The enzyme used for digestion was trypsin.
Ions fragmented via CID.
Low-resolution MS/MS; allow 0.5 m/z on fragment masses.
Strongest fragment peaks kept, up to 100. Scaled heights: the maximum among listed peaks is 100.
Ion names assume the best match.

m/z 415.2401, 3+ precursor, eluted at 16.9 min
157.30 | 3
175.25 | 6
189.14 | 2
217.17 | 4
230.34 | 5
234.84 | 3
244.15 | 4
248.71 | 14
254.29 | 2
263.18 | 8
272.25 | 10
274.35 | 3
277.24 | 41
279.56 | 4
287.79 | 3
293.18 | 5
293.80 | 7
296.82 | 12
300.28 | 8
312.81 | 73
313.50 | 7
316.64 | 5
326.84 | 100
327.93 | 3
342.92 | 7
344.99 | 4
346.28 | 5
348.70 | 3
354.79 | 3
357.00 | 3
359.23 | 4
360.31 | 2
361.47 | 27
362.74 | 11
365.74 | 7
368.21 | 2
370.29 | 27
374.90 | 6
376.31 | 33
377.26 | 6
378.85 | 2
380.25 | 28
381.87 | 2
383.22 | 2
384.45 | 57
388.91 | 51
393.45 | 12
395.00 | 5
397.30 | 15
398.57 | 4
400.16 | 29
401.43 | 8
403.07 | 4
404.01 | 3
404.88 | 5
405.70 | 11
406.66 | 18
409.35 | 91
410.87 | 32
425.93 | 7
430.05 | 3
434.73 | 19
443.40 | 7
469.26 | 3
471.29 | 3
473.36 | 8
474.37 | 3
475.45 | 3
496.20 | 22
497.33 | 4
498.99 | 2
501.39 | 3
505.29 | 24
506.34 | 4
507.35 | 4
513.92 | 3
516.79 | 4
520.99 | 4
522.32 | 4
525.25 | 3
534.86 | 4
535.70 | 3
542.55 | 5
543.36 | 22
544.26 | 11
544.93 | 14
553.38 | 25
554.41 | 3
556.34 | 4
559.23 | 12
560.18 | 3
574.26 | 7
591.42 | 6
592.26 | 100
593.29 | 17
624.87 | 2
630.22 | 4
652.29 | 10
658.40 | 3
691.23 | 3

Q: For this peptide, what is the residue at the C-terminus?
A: Lysine (K).

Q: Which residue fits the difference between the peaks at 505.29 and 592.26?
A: The step is 86.97; serine (S) has residue mass 87.03 and matches it.

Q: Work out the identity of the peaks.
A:
376.31 → y1 +K[TMT6plex]
505.29 → y2 +E
592.26 → y3 +S
296.82 → y3++
496.20 → b2 +[TMT6plex]-EH
248.71 → b2++
553.38 → b3 +G
277.24 → b3++
652.29 → b4 +V
326.84 → b4++
370.29 → b5++ +S
409.35 → precursor-H2O+++
377.26 → y1 M+1
497.33 → b2 M+1
506.34 → y2 M+1
554.41 → b3 M+1
593.29 → y3 M+1

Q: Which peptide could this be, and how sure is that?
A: [TMT6plex]-EHGVSEK[TMT6plex] (prob. 99%)

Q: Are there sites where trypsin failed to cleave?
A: No.

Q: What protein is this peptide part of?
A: Focadhesin (Focad, A2AKG8), residues 31 to 37.

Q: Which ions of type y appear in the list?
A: y1, y2 and y3.

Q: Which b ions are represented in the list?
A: b2, b3, b4 and b5.